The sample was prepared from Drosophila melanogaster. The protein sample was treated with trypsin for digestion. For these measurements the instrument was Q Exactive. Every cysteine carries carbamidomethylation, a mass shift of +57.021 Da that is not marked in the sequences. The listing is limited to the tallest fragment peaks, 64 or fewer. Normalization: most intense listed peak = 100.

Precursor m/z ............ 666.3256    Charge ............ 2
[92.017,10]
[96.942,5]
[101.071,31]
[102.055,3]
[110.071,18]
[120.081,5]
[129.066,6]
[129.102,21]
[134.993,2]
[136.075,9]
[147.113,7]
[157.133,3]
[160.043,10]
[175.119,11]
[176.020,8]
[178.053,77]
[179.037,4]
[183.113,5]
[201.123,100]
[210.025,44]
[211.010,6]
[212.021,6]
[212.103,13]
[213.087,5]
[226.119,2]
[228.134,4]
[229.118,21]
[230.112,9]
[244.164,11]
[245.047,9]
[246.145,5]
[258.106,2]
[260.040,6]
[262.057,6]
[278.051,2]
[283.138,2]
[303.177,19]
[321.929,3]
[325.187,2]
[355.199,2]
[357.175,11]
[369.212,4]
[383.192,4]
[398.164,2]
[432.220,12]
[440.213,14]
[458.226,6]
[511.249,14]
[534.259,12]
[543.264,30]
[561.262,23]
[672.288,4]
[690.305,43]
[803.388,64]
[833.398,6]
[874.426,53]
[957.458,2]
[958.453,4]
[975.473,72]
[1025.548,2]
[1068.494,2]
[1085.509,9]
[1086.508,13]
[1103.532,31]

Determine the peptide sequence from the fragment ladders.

Given a precursor m/z of 666.3256 and a charge of 2+, the neutral mass equals 1330.637 Da.

y series (read from the C-terminus; start 19.018, water plus a proton):
y1 175.119: +156.101 = R
y2 303.177: +128.058 = Q
y3 432.220: +129.043 = E
y4 561.262: +129.042 = E
y5 690.305: +129.043 = E
y6 803.388: +113.083 = L/I
y7 874.426: +71.038 = A
y8 975.473: +101.047 = T
y9 1103.532: +128.059 = Q
The whole peptide (MH+) lies 228.11 above the last y ion, matching tentatively D + L/I, or E + V, or M + P, order unknown

b fragments, read from the N-terminus, starting with one proton (1.007):
b2 229.118: +228.111 = tentatively D + L/I, or E + V, or M + P, order unknown
b3 357.175: +128.057 = Q
b4 458.226: +101.051 = T

Partial sequence: [gap 228.111]QTALEEEQR. L = Leu or Ile.

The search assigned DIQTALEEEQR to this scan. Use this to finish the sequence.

DI accounts for the 228.111 gap (calc. 228.111).
The whole peptide comes to 1330.636 Da, against 1330.637 measured.

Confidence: 99%
Marked peaks: 101.071 imm Q, 102.055 imm E, 175.119 y_1, 201.123 a_2, 212.103 internal QT-H2O, 229.118 b_2, 230.112 internal QT, 258.106 internal EQ, 303.177 y_2, 357.175 b_3, 432.220 y_3, 440.213 b_4-H2O, 458.226 b_4, 511.249 b_5-H2O, 543.264 y_9-H2O 2+, 561.262 y_4, 672.288 y_5-H2O, 690.305 y_5, 803.388 y_6, 874.426 y_7, 957.458 y_8-H2O, 958.453 y_8-NH3, 975.473 y_8, 1086.508 y_9-NH3, 1103.532 y_9